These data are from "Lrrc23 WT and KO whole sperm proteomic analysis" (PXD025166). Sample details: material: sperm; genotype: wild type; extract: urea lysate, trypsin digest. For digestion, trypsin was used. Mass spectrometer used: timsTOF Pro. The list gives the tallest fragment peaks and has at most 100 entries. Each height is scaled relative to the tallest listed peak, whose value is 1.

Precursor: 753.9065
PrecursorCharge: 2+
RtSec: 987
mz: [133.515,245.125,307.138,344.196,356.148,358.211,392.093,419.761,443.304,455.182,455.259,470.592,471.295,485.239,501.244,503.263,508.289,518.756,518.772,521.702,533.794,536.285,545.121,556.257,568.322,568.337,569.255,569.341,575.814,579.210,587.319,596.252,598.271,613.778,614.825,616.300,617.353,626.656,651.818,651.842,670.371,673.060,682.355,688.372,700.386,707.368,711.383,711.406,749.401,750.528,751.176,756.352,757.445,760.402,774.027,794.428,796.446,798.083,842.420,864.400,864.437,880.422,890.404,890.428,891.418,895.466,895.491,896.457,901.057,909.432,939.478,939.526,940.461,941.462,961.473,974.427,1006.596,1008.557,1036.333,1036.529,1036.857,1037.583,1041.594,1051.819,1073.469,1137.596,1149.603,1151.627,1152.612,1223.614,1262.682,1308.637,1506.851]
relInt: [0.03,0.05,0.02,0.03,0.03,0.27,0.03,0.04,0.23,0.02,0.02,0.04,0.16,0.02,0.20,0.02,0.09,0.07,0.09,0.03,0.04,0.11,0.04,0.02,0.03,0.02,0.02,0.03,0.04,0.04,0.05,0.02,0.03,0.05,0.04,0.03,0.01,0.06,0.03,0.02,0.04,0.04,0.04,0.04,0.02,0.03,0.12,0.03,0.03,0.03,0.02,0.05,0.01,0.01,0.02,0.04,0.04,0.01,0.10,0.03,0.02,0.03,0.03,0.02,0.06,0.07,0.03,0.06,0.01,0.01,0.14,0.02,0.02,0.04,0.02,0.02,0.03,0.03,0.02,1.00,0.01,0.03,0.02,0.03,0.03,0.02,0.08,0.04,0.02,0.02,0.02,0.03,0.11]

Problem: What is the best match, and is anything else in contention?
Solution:
1) PFLLPPMPLPPC(cam)K	confident, 99%

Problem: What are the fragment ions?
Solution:
245.125 b2+
307.138 y2+
358.211 b3+
471.295 b4+
501.244 y4+
518.772 y9++
536.285 int(PPMPL)
711.383 y6+
796.446 b7+
842.420 y7+
939.478 y8+
1006.596 b9+
1036.529 y9+
1149.603 y10+
1262.682 y11+

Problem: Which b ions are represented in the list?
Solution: b2, b3, b4, b7 and b9.

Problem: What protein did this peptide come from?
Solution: Adenylate kinase 9 (Ak9, G3UYQ4), residues 382 to 394.

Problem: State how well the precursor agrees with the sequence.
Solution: We calculate m/z 753.9142, so the error is -10.2 ppm.